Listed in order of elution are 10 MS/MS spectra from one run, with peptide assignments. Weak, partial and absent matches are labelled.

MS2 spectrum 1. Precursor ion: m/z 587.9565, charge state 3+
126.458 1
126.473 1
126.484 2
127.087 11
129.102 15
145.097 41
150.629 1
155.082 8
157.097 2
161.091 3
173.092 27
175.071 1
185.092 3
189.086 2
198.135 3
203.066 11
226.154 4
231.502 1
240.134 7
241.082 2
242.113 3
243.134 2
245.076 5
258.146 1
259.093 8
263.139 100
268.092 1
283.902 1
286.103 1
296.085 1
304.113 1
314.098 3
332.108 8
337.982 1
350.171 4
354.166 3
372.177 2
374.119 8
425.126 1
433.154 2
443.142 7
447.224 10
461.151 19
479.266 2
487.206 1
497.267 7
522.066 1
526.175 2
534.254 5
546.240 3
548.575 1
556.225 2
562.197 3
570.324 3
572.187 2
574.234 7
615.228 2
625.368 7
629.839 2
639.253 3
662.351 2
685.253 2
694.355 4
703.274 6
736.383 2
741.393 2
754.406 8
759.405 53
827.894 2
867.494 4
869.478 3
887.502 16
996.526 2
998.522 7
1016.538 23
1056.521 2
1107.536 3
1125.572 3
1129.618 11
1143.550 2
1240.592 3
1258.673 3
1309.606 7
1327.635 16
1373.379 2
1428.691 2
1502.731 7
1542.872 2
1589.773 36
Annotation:
- y2, 263.139
- y3, 350.171
- y4, 447.224
- y5, 534.254
- y6, 662.351
- y7, 759.405
- y8, 887.502
- y9, 1016.538
- y10, 1129.618
- y11, 1258.673
- y11 2+, 629.839
- y12 2+, 694.355
- y13, 1502.731
- y14, 1589.773
- b2, 173.092
- y7-H2O, 741.393
- y8-H2O, 869.478
- y9-H2O, 998.522
- b2-H2O, 155.082
- b3-H2O, 242.113
- b6-H2O, 615.228
- a2, 145.097
- internal SP-CO, 157.097
- internal TS-CO, 161.091
- internal SD-CO, 175.071
- internal SP, 185.092
- internal TS, 189.086
- internal SD, 203.066
- internal KP, 226.154
- internal EK-H2O, 240.134
- internal EE-H2O, 241.082
- internal EI, 243.134
- internal DE, 245.076
- internal EK, 258.146
- internal EE, 259.093
- internal TSD-H2O, 286.103
- internal TSD, 304.113
- internal SDE-H2O, 314.098
- internal SDE, 332.108
- internal EEI-H2O, 354.166
- internal EEI, 372.177
- internal DEE, 374.119
- internal TSDE, 433.154
- internal SDEE, 461.151
- internal DEEI, 487.206
Hits:
#1 ATSDEEIEKPKSPSPF (confident, 99%)
Mods: none
Intensity explained: 75%
Backbone bonds with an ion: 13 of 15
Taxon: Sordaria macrospora
Termini: one end was not made by the enzyme

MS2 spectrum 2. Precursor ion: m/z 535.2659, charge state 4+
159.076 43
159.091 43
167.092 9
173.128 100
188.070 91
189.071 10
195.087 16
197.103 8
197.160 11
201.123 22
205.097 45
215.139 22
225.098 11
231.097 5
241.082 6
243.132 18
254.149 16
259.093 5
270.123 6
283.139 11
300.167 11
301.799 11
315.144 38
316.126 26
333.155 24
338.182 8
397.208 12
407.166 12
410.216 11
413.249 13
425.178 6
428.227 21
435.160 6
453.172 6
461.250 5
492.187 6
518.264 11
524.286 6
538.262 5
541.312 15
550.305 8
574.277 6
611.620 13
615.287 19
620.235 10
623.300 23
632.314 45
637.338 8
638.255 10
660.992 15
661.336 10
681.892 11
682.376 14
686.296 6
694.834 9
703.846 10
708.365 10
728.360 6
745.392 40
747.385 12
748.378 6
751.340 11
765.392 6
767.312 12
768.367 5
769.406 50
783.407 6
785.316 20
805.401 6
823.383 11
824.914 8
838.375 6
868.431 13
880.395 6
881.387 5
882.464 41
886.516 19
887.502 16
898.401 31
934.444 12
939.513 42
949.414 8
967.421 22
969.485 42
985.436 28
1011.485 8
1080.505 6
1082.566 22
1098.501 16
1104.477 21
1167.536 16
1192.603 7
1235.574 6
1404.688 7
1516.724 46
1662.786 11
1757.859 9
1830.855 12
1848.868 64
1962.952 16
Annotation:
- y1, 205.097
- y2, 333.155
- y3, 461.250
- y5, 632.314
- y6, 745.392
- y7, 882.464
- y8, 969.485
- y9, 1082.566
- b2, 159.076
- b9, 838.375
- y2-H2O, 315.144
- y2-NH3, 316.126
- y5-NH3, 615.287
- y6-NH3, 728.360
- y17-H2O, 1848.868
- y18-NH3, 1962.952
- b3-H2O, 254.149
- internal GNK, 300.167
- internal ISH, 338.182
- internal LGNK, 413.249
- internal GNKQ, 428.227
- internal EEGH, 453.172
- immonium W, 159.091
Hits:
#1 ASIEEGHGGAFISHLGNKQW (confident, 98%)
Mods: none
Intensity explained: 35%
Backbone bonds with an ion: 10 of 19
Taxon: Sordaria macrospora
Termini: one end was not made by the enzyme

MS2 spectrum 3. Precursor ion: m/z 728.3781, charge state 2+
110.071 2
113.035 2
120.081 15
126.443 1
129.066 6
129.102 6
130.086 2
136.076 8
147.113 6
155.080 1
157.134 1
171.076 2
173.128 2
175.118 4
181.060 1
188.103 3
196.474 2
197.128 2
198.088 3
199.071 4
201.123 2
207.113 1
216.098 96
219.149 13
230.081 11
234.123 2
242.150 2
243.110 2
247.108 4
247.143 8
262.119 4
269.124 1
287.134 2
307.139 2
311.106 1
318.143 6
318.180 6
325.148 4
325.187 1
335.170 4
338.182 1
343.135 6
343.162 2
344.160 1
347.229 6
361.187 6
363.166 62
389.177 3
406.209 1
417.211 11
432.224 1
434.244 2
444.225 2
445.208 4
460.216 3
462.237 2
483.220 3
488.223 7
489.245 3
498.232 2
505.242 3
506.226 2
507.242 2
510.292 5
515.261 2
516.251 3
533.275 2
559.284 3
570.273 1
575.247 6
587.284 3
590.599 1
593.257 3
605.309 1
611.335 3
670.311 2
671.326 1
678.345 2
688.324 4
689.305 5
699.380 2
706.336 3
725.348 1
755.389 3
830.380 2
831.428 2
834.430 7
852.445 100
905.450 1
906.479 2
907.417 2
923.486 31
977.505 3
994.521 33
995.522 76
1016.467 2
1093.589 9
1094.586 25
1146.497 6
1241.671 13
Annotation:
- y1, 147.113
- y3, 347.229
- y4, 510.292
- y5, 611.335
- y7, 755.389
- y8, 852.445
- y9, 923.486
- y10, 994.521
- y11, 1093.589
- b2, 216.098
- b3, 363.166
- b4, 462.237
- b5, 533.275
- y1-H2O, 129.102
- y1-NH3, 130.086
- y8-H2O, 834.430
- b2-H2O, 198.088
- b2-NH3, 199.071
- b4-H2O, 444.225
- b4-NH3, 445.208
- b5-H2O, 515.261
- b6-NH3, 587.284
- a2, 188.103
- a3, 335.170
- internal PG, 155.080
- internal SI-CO, 173.128
- internal SI, 201.123
- internal FV-CO, 219.149
- internal NF-CO, 234.123
- internal VAA, 242.150
- internal FV, 247.143
- internal NF, 262.119
- internal FVA, 318.180
- internal PGST, 343.162
- internal NFV, 361.187
- internal NFVA, 432.224
- internal PGSTY, 506.226
- internal PGSTYS, 593.257
- immonium F, 120.081
- immonium Y, 136.076
Hits:
#1 TNFVAAPGSTYSIK (confident, 99%)
Mods: none
Intensity explained: 63%
Backbone bonds with an ion: 10 of 13
Taxon: Sordaria macrospora
Termini: one end was not made by the enzyme

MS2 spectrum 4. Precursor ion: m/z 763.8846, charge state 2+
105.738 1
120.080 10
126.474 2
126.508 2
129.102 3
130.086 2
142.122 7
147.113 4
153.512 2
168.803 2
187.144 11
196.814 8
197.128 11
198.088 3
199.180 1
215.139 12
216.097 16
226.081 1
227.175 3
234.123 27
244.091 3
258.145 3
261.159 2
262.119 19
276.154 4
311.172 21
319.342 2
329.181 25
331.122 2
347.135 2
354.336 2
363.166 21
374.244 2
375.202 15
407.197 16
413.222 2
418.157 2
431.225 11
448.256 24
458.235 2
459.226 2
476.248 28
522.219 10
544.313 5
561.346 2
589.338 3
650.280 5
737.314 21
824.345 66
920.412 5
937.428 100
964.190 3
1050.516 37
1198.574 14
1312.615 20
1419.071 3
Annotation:
- y1, 147.113
- y2, 276.154
- y3, 407.197
- y4, 522.219
- y5, 650.280
- y6, 737.314
- y7, 824.345
- y8, 937.428
- y9, 1050.516
- b2, 215.139
- b3, 329.181
- b4, 476.248
- b5, 589.338
- y1-H2O, 129.102
- y1-NH3, 130.086
- y2-H2O, 258.145
- y8-NH3, 920.412
- b2-H2O, 197.128
- b3-H2O, 311.172
- b4-H2O, 458.235
- b4-NH3, 459.226
- a2, 187.144
- a4, 448.256
- internal TN-H2O, 198.088
- internal IL-CO, 199.180
- internal TN, 216.097
- internal IL, 227.175
- internal NF-CO, 234.123
- internal QD, 244.091
- internal FI, 261.159
- internal NF, 262.119
- internal SQD, 331.122
- internal TNF, 363.166
- internal FIL, 374.244
- internal NFI, 375.202
- internal SSQD, 418.157
- immonium F, 120.080
Hits:
#1 LTNFILSSQDMEK as its M+1 isotope (confident, 99%)
Mods: none
Intensity explained: 86%
Backbone bonds with an ion: 11 of 12
Taxon: Sordaria macrospora

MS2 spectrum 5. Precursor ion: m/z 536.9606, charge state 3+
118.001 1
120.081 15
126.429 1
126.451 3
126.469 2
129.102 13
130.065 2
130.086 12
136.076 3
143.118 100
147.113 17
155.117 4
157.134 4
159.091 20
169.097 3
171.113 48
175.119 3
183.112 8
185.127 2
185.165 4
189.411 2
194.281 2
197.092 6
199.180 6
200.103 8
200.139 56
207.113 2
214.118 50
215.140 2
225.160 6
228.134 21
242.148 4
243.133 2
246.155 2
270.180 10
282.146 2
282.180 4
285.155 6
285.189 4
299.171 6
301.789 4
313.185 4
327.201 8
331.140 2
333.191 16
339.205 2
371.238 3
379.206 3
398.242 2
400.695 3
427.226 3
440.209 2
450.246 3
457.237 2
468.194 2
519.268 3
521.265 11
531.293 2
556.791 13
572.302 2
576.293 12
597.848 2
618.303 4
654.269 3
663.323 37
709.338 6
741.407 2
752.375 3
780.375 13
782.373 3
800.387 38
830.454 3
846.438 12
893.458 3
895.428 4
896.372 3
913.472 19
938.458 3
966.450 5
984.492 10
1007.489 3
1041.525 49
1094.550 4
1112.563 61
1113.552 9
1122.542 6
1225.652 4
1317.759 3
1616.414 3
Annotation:
- y1, 147.113
- y2, 333.191
- y3, 519.268
- y4, 576.293
- y5, 663.323
- y6, 800.387
- y6 2+, 400.695
- y7, 913.472
- y7 2+, 457.237
- y8, 984.492
- y9, 1041.525
- y9 2+, 521.265
- y10, 1112.563
- y10 2+, 556.791
- y11, 1225.652
- b2, 171.113
- b3, 270.180
- y1-H2O, 129.102
- y1-NH3, 130.086
- y6-H2O, 782.373
- y10-H2O, 1094.550
- a2, 143.118
- precursor-NH3 3+, 531.293
- internal IA-CO, 157.134
- internal IA, 185.127
- internal AGA, 200.103
- internal NI-CO, 200.139
- internal VN, 214.118
- internal NI, 228.134
- internal IAG, 242.148
- internal NIA, 299.171
- internal IAGA, 313.185
- internal LVN, 327.201
- internal SGW, 331.140
- internal GALH, 379.206
- internal VNIA, 398.242
- immonium W, 159.091
Hits:
#1 GLVNIAGALHSGWWK (confident, 99%)
Mods: none
Intensity explained: 77%
Backbone bonds with an ion: 13 of 14
Taxon: Sordaria macrospora
Termini: one end was not made by the enzyme

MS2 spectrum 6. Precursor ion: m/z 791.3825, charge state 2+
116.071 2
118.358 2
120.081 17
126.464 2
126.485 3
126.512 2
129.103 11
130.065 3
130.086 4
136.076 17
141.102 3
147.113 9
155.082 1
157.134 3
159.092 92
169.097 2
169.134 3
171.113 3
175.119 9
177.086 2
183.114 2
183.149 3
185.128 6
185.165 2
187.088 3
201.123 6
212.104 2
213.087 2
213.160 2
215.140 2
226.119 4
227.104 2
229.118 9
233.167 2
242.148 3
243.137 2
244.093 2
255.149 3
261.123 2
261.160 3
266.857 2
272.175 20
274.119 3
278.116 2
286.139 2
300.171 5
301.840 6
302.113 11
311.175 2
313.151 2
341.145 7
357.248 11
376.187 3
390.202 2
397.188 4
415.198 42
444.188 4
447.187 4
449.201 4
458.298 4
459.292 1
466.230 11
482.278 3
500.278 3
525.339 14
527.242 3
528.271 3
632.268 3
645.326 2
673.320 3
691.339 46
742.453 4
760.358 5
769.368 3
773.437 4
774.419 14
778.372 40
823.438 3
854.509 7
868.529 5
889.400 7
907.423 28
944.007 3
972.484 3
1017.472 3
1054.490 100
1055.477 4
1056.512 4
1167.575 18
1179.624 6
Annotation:
- y1, 147.113
- y3, 466.230
- y5, 691.339
- y6, 778.372
- y7, 907.423
- y8, 1054.490
- y9, 1167.575
- b2, 229.118
- b3, 415.198
- b4, 528.271
- y1-H2O, 129.103
- y1-NH3, 130.086
- y3-NH3, 449.201
- y5-H2O, 673.320
- y6-H2O, 760.358
- y7-H2O, 889.400
- b3-H2O, 397.188
- a2, 201.123
- internal PQ, 226.119
- internal IF-CO, 233.167
- internal IF, 261.160
- internal WI-CO, 272.175
- internal DW-CO, 274.119
- internal WI, 300.171
- internal DW, 302.113
- internal SPQ, 313.151
- internal IFE, 390.202
- internal PQW[Dioxidation], 444.188
- immonium F, 120.081
- immonium W, 159.092
Hits:
#1 LDWIFESPQW[Dioxidation]TK (probable, 90%)
Mods: dioxidation on W10
Intensity explained: 69%
Backbone bonds with an ion: 8 of 11
Taxon: Sordaria macrospora

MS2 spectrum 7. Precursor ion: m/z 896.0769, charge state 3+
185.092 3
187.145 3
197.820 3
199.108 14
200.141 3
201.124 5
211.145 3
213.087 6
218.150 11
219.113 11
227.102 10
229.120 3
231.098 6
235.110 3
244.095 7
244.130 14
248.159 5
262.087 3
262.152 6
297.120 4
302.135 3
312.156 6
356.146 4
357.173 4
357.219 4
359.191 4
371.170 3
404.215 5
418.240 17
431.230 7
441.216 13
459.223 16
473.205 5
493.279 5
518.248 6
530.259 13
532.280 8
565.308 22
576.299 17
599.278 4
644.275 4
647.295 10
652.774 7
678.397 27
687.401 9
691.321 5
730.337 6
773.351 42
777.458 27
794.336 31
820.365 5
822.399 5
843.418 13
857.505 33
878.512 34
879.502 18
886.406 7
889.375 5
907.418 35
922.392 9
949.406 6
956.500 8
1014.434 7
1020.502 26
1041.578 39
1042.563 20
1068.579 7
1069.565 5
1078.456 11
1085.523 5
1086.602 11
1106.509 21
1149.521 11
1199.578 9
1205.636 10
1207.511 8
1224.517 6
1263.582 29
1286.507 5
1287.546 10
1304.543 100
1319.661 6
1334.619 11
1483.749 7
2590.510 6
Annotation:
- y2, 248.159
- y5, 576.299
- y6, 691.321
- y7, 820.365
- y8, 949.406
- y9, 1078.456
- y11, 1304.543
- y11 2+, 652.774
- b2, 219.113
- b9, 922.392
- b11, 1106.509
- y3-H2O, 359.191
- y4-H2O 2+, 244.130
- internal PEE, 356.146
Hits:
#1 FAMEGADSLIAYLPEEEEDAQETK (probable, 90%)
Mods: none
Intensity explained: 22%
Backbone bonds with an ion: 10 of 23
Taxon: Sordaria macrospora
Termini: one end was not made by the enzyme

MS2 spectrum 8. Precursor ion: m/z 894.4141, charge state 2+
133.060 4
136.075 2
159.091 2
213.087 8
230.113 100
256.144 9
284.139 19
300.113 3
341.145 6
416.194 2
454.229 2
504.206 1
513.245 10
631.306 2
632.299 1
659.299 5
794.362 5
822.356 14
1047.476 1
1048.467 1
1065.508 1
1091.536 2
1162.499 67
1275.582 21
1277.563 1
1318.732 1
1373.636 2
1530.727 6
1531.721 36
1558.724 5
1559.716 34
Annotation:
- y1, 133.060
- y2, 230.113
- y3, 416.194
- y4, 513.245
- b2, 300.113
- b5, 659.299
- b6, 822.356
- b8, 1047.476
- b9, 1162.499
- b10, 1275.582
- b12, 1558.724
- y2-NH3, 213.087
- y11-H2O, 1373.636
- a5, 631.306
- a6, 794.362
- a12, 1530.727
- internal PW-CO, 256.144
- internal PW, 284.139
- internal PQD, 341.145
- internal PQDI, 454.229
- internal YPQD, 504.206
- immonium Y, 136.075
- immonium W, 159.091
Hits:
#1 C[Pyro-carbamidomethyl]RPYVYPQDIPWPN (likely, 75%)
#2 something else (unlikely, 25%)

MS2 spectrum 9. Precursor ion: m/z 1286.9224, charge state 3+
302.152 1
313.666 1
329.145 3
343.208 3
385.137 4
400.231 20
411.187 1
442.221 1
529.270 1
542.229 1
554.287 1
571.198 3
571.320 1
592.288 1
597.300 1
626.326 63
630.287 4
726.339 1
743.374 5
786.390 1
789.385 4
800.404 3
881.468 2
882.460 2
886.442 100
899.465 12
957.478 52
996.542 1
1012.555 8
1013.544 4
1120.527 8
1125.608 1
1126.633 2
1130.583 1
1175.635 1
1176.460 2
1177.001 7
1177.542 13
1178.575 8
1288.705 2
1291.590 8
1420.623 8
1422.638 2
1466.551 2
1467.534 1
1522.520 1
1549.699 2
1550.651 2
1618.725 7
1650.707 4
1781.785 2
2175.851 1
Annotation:
- y3, 343.208
- y4, 400.231
- y5, 529.270
- y6, 626.326
- y6 2+, 313.666
- y7, 789.385
- y8, 886.442
- y9, 957.478
- y10, 1120.527
- y11, 1177.542
- y12, 1291.590
- y13, 1420.623
- y14, 1549.699
- y15, 1650.707
- y16, 1781.785
- b3, 329.145
- b4, 442.221
- b6, 630.287
- b7, 743.374
- b8, 800.404
- b9, 899.465
- b10, 1012.555
- b12, 1288.705
- b7-NH3, 726.339
- b9-H2O, 881.468
- internal LGM, 302.152
Hits:
#1 AQELGMIGVILYSDP[Oxidation]GDDGEMTEENGYAPYPEGPAR as its M+1 isotope (possible, 50%)
#2 AQELGMIGVILYSDPGDDGEM[Oxidation]TEENGYAPYPEGPAR as its M+1 isotope (possible, 40%)
The peaks do not settle the modification site.
Taxon: Sordaria macrospora

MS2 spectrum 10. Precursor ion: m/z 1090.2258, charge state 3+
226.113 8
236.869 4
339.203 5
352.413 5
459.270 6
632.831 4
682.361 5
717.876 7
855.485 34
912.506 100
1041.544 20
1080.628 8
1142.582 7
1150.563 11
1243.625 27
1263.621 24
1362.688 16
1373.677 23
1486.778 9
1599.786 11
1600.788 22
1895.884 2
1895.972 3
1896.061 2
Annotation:
- y4, 459.270
- y7, 855.485
- y8, 912.506
- y9, 1041.544
- y10, 1142.582
- y11, 1243.625
- b10, 1150.563
- b11, 1263.621
- b12, 1362.688
- b17, 1895.972
Hits:
#1 SYSDPRLPAYLVAVSYLETTEGPLWNAVR as its M+1 isotope (probable, 90%)
Mods: none
Intensity explained: 69%
Backbone bonds with an ion: 10 of 28
Taxon: Sordaria macrospora

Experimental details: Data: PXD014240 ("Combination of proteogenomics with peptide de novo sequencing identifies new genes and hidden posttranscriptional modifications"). Sample origin: Sordaria macrospora. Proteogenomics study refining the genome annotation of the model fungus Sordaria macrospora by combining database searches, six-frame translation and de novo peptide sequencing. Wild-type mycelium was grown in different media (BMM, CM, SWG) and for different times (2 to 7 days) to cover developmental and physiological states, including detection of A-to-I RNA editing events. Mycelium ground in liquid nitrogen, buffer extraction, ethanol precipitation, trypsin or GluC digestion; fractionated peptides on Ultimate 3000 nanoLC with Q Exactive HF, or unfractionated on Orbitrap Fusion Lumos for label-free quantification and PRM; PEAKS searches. Sample details: strain: R19027 (wild type); genotype: wild type; genome: PRJNA391581; material: mycelium; time: 7 days; medium: BMM liquid medium; method: trypsin digestion, pH 8. The proteins were cleaved with trypsin.